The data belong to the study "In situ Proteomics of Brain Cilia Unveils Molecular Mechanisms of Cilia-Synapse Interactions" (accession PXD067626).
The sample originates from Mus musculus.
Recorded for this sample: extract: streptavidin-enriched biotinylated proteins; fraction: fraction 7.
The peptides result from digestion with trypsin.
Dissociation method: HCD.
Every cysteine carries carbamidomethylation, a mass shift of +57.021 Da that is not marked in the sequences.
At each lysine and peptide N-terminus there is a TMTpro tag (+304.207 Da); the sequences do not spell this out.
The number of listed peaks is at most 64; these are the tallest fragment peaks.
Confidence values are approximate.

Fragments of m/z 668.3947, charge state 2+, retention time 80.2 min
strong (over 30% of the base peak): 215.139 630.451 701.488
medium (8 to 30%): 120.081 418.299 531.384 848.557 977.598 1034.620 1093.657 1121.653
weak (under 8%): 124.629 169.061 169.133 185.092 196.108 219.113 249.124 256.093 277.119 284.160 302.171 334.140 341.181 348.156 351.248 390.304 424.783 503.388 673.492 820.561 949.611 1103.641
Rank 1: LIVAFEGSPV, probability 0.99
Modifications: only the fixed ones
Calculated mass: 1334.7770 Da
Cleavages seen: 8 of 9
Protein: Destrin (Dstn, Q9R0P5)
Organism: Mus musculus
Observed mass: 1334.775 Da
Cleavage: one end was not made by the enzyme
Order not fixed by the main ion series: P9-V10
Fragment matches: F immonium (120.081); internal-SP (185.092); y2 (215.139); internal-AF (219.113); internal-FE-CO (249.124); internal-FE (277.119); y3-H2O (284.160); y3 (302.171); internal-FEG (334.140); y4-H2O (341.181); internal-AFE (348.156); a1 (390.304); b1 (418.299); a2 (503.388); b2 (531.384); b3 (630.451); a4 (673.492); b4 (701.488); a5 (820.561); b5 (848.557); a6 (949.611); b6 (977.598); b7 (1034.620); a8 (1093.657); b8-H2O (1103.641); b8 (1121.653)